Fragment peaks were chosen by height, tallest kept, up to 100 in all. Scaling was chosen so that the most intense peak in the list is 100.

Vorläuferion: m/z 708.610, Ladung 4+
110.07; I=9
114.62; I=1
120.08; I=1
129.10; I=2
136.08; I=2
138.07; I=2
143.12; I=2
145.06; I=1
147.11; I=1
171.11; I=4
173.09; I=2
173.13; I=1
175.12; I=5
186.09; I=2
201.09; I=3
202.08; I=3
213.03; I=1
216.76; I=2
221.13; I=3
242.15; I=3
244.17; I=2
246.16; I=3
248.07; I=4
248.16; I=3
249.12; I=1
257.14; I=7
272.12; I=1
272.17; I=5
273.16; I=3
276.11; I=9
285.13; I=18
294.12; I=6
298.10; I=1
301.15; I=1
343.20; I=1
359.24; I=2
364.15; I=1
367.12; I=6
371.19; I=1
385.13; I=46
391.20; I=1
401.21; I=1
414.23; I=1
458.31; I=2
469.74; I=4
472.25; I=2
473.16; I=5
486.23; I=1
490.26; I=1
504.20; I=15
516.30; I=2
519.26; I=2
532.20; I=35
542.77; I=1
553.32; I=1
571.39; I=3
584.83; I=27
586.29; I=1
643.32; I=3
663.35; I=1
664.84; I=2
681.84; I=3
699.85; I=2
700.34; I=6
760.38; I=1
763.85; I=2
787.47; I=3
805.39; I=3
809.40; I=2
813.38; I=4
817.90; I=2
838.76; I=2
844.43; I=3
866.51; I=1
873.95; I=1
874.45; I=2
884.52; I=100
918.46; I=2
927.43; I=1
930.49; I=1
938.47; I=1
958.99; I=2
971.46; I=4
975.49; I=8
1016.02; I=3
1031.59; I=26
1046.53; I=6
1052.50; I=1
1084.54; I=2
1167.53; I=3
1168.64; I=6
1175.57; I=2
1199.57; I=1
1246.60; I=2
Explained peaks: immonium H at 110.07, b2 at 145.06, y1 at 175.12, b3 at 202.08, y2 at 272.17, a4 at 273.16, y5-NH3²⁺ at 285.13, b4 at 301.15, y3 at 401.21, y4 at 472.25, b11²⁺ at 486.23, b12²⁺ at 542.77, y5 at 586.29, y6 at 643.32, y7 at 700.34, b17²⁺ at 760.38, y18-NH3²⁺ at 809.40, y18²⁺ at 817.90, y27³⁺ at 844.43, b20²⁺ at 873.95, y19²⁺ at 874.45, b21²⁺ at 930.49, b22²⁺ at 958.99, b11 at 971.46, b23²⁺ at 1016.02, b12 at 1084.54, y13 at 1199.57
Top candidate: SGGVGGRPSSEILGGAHLGGIGNTGGNAEPR (prob. 99%)
Modified residues: none
Chemical formula: C116H191N41O42
Calculated mass: 2830.4070 Da
Share of listed intensity explained: 17%
Cleavages seen: 19 of 30
Order not shown by the fragments: S1-G2, G5-E11, G14-H17

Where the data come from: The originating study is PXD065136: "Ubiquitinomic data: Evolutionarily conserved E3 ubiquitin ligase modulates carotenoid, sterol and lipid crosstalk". Species: Phaffia rhodozyma. Sample details: strain: CBS 6938; genotype: wild type; material: cells; time: 12 h culture; extract: K-ε-GG ubiquitin remnant peptide enrichment. Digestion protease: trypsin. Fragmentation: HCD; instrument: Q Exactive HF-X.